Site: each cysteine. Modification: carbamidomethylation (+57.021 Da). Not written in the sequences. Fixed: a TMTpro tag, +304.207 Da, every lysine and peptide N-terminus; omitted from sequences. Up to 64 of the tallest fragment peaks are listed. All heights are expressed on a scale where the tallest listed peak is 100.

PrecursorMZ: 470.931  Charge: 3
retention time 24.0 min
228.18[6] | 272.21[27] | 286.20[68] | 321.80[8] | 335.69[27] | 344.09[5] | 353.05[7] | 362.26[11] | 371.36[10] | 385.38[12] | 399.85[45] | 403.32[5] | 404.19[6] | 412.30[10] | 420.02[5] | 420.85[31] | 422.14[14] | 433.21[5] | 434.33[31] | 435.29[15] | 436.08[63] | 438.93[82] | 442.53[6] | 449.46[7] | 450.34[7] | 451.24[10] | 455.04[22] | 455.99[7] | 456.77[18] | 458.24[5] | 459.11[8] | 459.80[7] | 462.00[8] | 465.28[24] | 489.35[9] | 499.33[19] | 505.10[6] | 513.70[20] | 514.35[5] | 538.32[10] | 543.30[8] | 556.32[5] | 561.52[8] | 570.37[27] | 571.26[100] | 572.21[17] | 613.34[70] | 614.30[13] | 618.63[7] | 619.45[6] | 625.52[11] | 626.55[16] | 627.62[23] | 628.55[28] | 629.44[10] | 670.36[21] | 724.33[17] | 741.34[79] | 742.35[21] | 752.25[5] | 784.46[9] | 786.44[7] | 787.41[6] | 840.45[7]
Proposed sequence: EHVQNNLPR (99%)
PTMs: only the fixed ones
Chemical formula: C54[13C]7H100N18[15N]2O18
Explained intensity: 58%
Bonds covered: 7 of 8
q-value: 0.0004
From protein: Pre-mRNA-processing factor 39 (PRPF39, Q86UA1)
Organism: Homo sapiens
Measured neutral mass: 1409.771 Da
Annotated peaks:
m/z 272.21: y2
m/z 385.38: y3
m/z 499.33: y4
m/z 613.34: y5
m/z 741.34: y6
m/z 371.36: y6++
m/z 840.45: y7
m/z 420.85: y7++
m/z 489.35: y8++
m/z 434.33: b1
m/z 571.26: b2
m/z 286.20: b2++
m/z 670.36: b3
m/z 335.69: b3++
m/z 399.85: b4++
m/z 456.77: b5++
m/z 513.70: b6++
m/z 570.37: b7++
m/z 724.33: y6-NH3
m/z 543.30: a2
m/z 572.21: b2 isotope
m/z 614.30: y5 isotope
m/z 742.35: y6 isotope

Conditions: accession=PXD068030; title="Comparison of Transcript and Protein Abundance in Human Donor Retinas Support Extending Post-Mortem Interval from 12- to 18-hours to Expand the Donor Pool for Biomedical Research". Species: Homo sapiens. Experimental condition: material: retina (macular punch inferior to fovea); mixed in multiplex: post-mortem interval 12 h and 18 h, 7 donors; fraction: high pH fraction 20% acetonitrile. Proteins were digested with trypsin. Run on Orbitrap Eclipse, fragmented with CID. Fragments were measured at unit resolution, so match them within 0.5 m/z.